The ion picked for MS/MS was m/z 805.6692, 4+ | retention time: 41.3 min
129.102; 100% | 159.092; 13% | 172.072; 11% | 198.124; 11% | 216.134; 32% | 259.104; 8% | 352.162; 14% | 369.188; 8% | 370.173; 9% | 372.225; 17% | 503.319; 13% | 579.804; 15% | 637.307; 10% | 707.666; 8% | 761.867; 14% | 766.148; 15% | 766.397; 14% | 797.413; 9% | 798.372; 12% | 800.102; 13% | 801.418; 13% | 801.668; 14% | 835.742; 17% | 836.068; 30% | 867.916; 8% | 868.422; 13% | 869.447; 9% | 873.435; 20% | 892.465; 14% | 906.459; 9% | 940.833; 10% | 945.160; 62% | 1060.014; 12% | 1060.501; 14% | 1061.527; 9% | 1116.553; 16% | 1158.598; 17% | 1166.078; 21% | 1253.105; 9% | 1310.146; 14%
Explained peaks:
- 945.160: y26^3+
- 873.435: b24^3+
- 835.742: b23^3+
- 372.225: int(VKSG)
- 801.668: p-NH3^4+ isotope
- 801.418: p-NH3^4+
- 503.319: y5
- 172.072: b2
- 1253.105: b23^2+
- 906.459: b25^3+
- 370.173: b4-NH3
- 369.188: b4-H2O
- 259.104: b3
- 707.666: b19^3+
Top candidate: GNSKPAAELYRDFMGRDPDAEALLVKSGVL
ID confidence: 0.60
Other possibilities: none close

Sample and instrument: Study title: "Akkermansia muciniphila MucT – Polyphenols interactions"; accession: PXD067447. The sample was obtained from Akkermansia muciniphila ATCC BAA-835. Recorded for this sample: strain: MucT (ATCC BAA-835); material: cells; medium: basal medium; treatment: vehicle control; time: 21 h. enzyme=trypsin. Fragmentation was carried out by HCD, with Orbitrap Exploris 480 as the instrument.